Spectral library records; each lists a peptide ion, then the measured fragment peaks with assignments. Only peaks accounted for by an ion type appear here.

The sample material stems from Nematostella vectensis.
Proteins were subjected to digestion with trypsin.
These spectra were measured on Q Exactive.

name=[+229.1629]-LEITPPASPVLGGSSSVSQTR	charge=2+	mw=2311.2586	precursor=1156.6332
Product m/z;RA;Ion
169.133;3.4;internal-PV-28
175.118;14.7;y1
197.128;3.2;internal-PV
230.169;83.1;tag ion
266.149;3.8;internal-PPA
276.166;3.3;y2
315.258;19.2;a1
343.253;32.7;b1
353.180;6.9;internal-PPAS
444.300;13.4;a2
472.295;100.0;b2
491.255;3.7;y4
557.384;16.0;a3
585.379;60.6;b3
658.431;12.2;a4
668.416;10.9;b4-18
686.426;79.4;b4
855.438;4.6;y18-18(2+)
951.569;3.8;b7
965.461;9.7;y10
1038.600;5.7;b8
1078.543;5.8;y11
1274.664;14.9;y13
1361.698;5.6;y14
1529.787;7.8;y16
1608.830;3.1;y17-18
1626.839;50.1;y17
1727.888;7.2;y18
Estimated probability: 99%

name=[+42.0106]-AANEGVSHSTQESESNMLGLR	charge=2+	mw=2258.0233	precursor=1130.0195
Product m/z;RA;Ion
110.071;43.6;imm. H
114.055;8.1;b1
158.092;12.6;y1-17
175.118;52.1;y1
185.091;24.8;b2
197.103;9.9;internal-SH-28
225.097;47.8;internal-SH
244.092;23.9;internal-NE
299.134;30.8;b3
301.113;22.4;internal-NEG
312.129;8.0;internal-SHS
315.129;12.4;internal-ANE
345.223;21.8;y3
372.151;17.1;internal-ANEG
428.177;38.1;b4
458.308;13.9;y4
468.171;17.7;b5-17
485.198;48.7;b5
584.266;8.0;b6
703.390;8.5;y6
790.343;15.9;b8-18
790.418;35.6;y7
794.871;21.6;y14(2+)
808.351;8.6;b8
838.381;10.3;y15(2+)
895.385;9.0;b9
919.461;11.1;y8
1006.495;48.4;y9
1135.536;33.7;y10
1263.595;25.1;y11
1364.644;49.0;y12
1433.669;15.2;y13-18
1451.676;100.0;y13
1570.718;9.0;y14-18
1588.735;35.7;y14
1675.763;55.1;y15
1831.847;14.1;y17
Estimated probability: 99%

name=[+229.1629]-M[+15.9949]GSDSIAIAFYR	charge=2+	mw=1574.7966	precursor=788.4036
Product m/z;RA;Ion
120.081;15.5;imm. F
136.075;15.1;imm. Y
158.092;8.7;y1-17
175.118;43.4;y1
230.169;100.0;tag ion
321.154;14.7;y2-17
468.222;6.3;y3-17
572.286;23.5;b4-64
659.317;8.9;b5-64
740.407;6.0;y6
772.401;10.0;b6-64
843.437;26.1;b7-64
853.491;5.7;y7
907.434;6.8;b7
940.521;35.9;y8
956.521;10.1;b8-64
1027.559;13.9;b9-64
1055.548;8.3;y9
1174.627;5.5;b10-64
1199.602;21.8;y11
Estimated probability: 99%

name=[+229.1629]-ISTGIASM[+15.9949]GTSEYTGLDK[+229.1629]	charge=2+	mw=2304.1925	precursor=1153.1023
Product m/z;RA;Ion
230.169;100.0;tag ion
315.258;34.0;a1
343.253;42.3;b1
376.274;95.6;y1
402.290;4.8;a2
430.285;18.1;b2
491.301;20.3;y2
503.338;6.3;a3
531.332;15.3;b3
588.353;33.3;b4
604.386;6.9;y3
661.406;29.2;y4
673.442;33.1;a5
701.437;41.4;b5
762.452;19.4;y5
772.474;31.4;b6
831.511;6.7;a7
859.505;20.0;b7
925.516;17.0;y6
942.545;4.8;b8-64
999.563;3.7;b9-64
1054.556;8.6;y7
1100.612;4.4;b10-64
1141.590;13.0;y8
1144.098;8.1;precursor-18(2+)
1242.636;6.4;y9
1281.648;3.1;y10-18
1299.659;18.7;y10
1316.685;7.5;b12-64
1382.696;9.5;y11-64
1469.727;18.8;y12-64
1479.751;6.1;b13-64
1533.724;3.5;y12
1540.765;18.1;y13-64
1604.764;3.8;y13
1710.870;7.9;y15-64
1750.902;3.1;b16-64
1811.918;4.2;y16-64
1865.925;15.1;b17-64
1898.945;12.8;y17-64
1929.922;3.8;b17
Estimated probability: 99%

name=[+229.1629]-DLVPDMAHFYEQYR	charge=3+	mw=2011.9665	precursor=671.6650
Product m/z;RA;Ion
101.071;1.7;imm. Q
104.053;15.7;imm. M
110.071;100.0;imm. H
112.087;1.6;imm. R-17
120.080;2.4;imm. F
136.075;5.9;imm. Y
158.092;4.7;y1-17
175.118;10.5;y1
181.108;2.9;internal-AH-28
185.091;1.4;internal-PD-28
209.102;4.5;internal-AH
213.086;9.4;internal-PD
230.169;2.5;tag ion
257.139;5.8;internal-HF-28
258.107;1.0;internal-EQ
283.143;2.2;internal-FY-28
285.133;5.5;internal-HF
293.112;1.1;internal-YE
311.137;1.7;internal-FY
321.154;3.1;y2-17
338.181;1.9;y2
340.142;2.1;internal-MAH
344.126;2.0;internal-PDM
345.196;8.6;b1
356.170;1.3;internal-AHF
421.170;1.5;internal-YEQ
430.284;3.5;a2
449.212;1.1;y3-17
458.279;17.2;b2
466.239;4.9;y3
529.352;4.2;a3
557.347;32.2;b3
595.281;4.1;y4
758.343;15.3;y5
769.426;22.6;b5
900.466;6.7;b6
905.411;18.6;y6
943.507;1.1;a7
971.503;8.7;b7
1042.469;11.3;y7
1080.565;1.1;a8
1108.562;3.2;b8
1113.506;1.9;y8
1244.547;1.3;y9
1456.625;2.2;y11
Estimated probability: 99%